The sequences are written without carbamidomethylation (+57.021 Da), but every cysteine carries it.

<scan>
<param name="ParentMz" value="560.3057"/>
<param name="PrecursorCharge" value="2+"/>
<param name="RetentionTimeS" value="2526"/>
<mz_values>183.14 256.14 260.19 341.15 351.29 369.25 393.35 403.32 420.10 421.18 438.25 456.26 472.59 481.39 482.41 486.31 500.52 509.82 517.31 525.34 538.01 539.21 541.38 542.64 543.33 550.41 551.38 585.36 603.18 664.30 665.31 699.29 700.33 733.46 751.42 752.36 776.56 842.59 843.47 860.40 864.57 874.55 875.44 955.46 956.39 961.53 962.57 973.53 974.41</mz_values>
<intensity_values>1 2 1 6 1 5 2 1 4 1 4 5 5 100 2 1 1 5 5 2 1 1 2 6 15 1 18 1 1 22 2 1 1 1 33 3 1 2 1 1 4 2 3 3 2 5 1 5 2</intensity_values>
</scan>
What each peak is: 403.32 [y3]; 517.31 [y4]; 664.30 [y5]; 751.42 [y6]; 864.57 [y7]; 961.53 [y8]; 481.39 [y8++]; 509.82 [y9++]; 369.25 [b4]; 456.26 [b5]; 973.53 [b9]; 438.25 [b5-H2O]; 955.46 [b9-H2O]; 341.15 [a4]; 551.38 [precursor-H2O++]; 665.31 [y5 isotope]; 752.36 [y6 isotope]; 962.57 [y8 isotope]; 974.41 [b9 isotope]
Peptide: TGPLSFNE[+14.0157]LK (0.90)
Mods: methylation on E8 | Chemical formula: C51H82N12O16 | Theoretical neutral mass: 1118.5972 Da | Error: -0.3 ppm | Intensity explained: 77% | Order not shown by the fragments: E8-L9

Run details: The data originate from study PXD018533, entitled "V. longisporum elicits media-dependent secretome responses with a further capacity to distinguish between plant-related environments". Source species: Verticillium longisporum. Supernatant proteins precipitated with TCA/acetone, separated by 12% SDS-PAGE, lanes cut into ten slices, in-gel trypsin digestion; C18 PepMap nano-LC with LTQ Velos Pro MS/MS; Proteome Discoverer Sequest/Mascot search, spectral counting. The sample: strain: Vl43; material: culture supernatant (exoproteome); medium: simulated xylem medium; time: 4 days in test medium after 4 days pre-culture. Proteins were cut into peptides with trypsin. Fragmentation was carried out by CID, with LTQ Orbitrap Velos as the instrument. Fragment masses are of low resolution, good to about 0.5 m/z.